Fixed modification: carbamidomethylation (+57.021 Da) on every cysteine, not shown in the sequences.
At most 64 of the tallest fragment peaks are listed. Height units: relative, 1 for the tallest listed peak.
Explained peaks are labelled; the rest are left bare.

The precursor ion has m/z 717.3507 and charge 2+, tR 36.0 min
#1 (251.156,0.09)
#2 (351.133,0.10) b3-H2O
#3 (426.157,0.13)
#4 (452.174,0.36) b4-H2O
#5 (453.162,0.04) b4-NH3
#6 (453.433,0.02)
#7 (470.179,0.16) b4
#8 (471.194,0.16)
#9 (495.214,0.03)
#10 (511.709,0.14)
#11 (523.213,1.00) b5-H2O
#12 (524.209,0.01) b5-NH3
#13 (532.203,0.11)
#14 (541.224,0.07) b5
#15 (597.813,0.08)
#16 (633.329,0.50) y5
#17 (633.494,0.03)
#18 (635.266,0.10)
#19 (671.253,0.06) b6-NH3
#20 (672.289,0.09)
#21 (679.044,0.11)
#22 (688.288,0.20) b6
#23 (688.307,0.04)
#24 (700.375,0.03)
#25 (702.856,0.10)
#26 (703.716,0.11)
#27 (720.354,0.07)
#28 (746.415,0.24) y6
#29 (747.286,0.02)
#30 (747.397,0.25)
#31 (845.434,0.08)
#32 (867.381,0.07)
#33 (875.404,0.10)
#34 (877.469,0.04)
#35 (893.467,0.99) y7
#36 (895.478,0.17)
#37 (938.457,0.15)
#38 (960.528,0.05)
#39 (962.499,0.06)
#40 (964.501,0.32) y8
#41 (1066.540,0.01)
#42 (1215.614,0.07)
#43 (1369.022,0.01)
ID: [Gln->pyro-Glu]-QEQTAFIEEISR 90%
Modifications: cyclisation to pyroglutamate on the N-terminus | Precursor mass error: +2.4 ppm | Measured neutral mass: 1432.687 Da | Residues whose order the peaks leave open: Q1-T4, E8-R12

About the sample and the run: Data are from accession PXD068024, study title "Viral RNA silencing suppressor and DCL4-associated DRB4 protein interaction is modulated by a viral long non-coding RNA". The sample was obtained from Nicotiana benthamiana. The sample: material: leaf; treatment: TurboID-EYFP-p14 (bait); extract: streptavidin enrichment of biotinylated proteins; dose: 200 µM biotin; time: 40 h post-infiltration plus 6 h biotin; method: timsTOF Pro 2, DDA. The proteins were cleaved with trypsin.